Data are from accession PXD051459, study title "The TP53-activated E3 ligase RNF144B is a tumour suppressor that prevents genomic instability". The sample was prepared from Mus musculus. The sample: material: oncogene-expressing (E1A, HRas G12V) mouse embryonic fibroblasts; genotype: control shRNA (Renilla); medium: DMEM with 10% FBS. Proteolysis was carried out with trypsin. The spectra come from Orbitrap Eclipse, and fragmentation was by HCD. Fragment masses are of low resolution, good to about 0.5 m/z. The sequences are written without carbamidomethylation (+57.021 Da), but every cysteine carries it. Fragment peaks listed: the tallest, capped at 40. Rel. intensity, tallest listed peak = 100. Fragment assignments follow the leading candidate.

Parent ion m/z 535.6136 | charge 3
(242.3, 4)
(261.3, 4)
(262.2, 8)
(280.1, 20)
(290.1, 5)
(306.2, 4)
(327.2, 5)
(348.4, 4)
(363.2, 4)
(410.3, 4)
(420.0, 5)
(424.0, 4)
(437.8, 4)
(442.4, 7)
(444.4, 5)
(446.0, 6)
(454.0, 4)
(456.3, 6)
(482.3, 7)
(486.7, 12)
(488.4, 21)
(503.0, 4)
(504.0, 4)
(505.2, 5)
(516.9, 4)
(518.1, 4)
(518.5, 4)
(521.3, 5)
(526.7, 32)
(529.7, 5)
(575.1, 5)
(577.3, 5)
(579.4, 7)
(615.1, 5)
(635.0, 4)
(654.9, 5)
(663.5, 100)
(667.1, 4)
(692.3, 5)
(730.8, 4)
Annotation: 262.2 is b3-H2O, 280.1 is b3, 290.1 is y2, 488.4 is y15³⁺, 579.4 is y12²⁺, 663.5 is y14²⁺
Proposed peptide: AAHPAAIVAAGGGDRDR - 90%
Modified residues: none; Elemental formula: C66H109N25O22; Calculated monoisotopic mass: 1603.8179 Da; Explained intensity: 46%; Cleavages seen: 4 of 16; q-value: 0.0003; Protein: A-kinase anchoring protein 17A (Akap17a, A0AAA9WW07); Neutral mass: 1603.819 Da; Residues whose order the peaks leave open: P4-A5, A6-R15, D16-R17